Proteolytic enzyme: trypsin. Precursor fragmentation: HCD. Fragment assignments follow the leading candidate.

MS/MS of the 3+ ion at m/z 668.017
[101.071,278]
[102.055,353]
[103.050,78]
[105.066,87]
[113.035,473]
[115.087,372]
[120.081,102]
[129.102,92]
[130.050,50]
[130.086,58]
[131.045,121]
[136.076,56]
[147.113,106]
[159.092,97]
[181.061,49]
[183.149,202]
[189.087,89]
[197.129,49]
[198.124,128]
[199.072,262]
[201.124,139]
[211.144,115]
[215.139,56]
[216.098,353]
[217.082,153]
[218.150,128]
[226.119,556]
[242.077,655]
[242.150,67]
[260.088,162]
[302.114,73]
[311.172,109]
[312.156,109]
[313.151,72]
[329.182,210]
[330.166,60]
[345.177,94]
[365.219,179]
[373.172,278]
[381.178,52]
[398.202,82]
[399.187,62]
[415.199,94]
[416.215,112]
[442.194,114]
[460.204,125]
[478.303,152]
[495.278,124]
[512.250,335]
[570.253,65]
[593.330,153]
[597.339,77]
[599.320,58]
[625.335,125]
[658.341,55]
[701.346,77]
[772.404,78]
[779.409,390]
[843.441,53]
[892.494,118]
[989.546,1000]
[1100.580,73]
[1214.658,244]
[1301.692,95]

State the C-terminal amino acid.
Lysine [K].

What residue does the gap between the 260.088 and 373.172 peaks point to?
Peak-to-peak difference 113.084; matches leucine or isoleucine (L/I), residue mass 113.084.

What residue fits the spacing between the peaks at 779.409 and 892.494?
Delta = 113.085; match: leucine or isoleucine (L/I) (residue mass 113.084).

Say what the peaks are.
{"y1 +K": 147.11, "y2 +A": 218.15, "y3 +F": 365.22, "y4 +I": 478.30, "y5 +D": 593.33, "y6 +W": 779.41, "y7 +L": 892.49, "y8 +P": 989.55, "y8 2+": 495.28, "y10 +PQ": 1214.66, "y11 +S": 1301.69, "b1 +[Carbamyl]-S": 131.05, "b2 +E": 260.09, "b3 +L": 373.17, "b4 +S": 460.20, "b6 +QL": 701.35, "y1-H2O": 129.10, "y1-NH3": 130.09, "y2-NH3": 201.12, "y9-NH3": 1100.58, "y10-NH3 2+": 599.32, "b2-H2O": 242.08, "b4-H2O": 442.19, "b5-H2O": 570.25, "a1": 103.05, "a3": 345.18, "int. PL-CO": 183.15, "int. PQ-CO": 198.12, "int. PL": 211.14, "int. SQ": 216.10, "int. PQ": 226.12, "int. QL": 242.15, "int. WD": 302.11, "int. LSQ-H2O": 311.17, "int. ELS-H2O": 312.16, "int. SPQ": 313.15, "int. LSQ": 329.18, "int. ELS": 330.17, "int. LWD": 415.20, "int. SQLS": 416.22, "int. PLWD": 512.25, "int. PLWDI": 625.34, "int. PLWDIF": 772.40, "imm. Q": 101.07, "imm. E": 102.06, "imm. F": 120.08, "imm. W": 159.09}

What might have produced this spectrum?
[Carbamyl]-SELSQLSPQPLWDIFAK
Est. probability: 90%
Could also be: none in contention

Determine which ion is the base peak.
m/z: 989.546 | Ion: y8 | Description: the last 8 residues (PLWDIFAK), charge 1+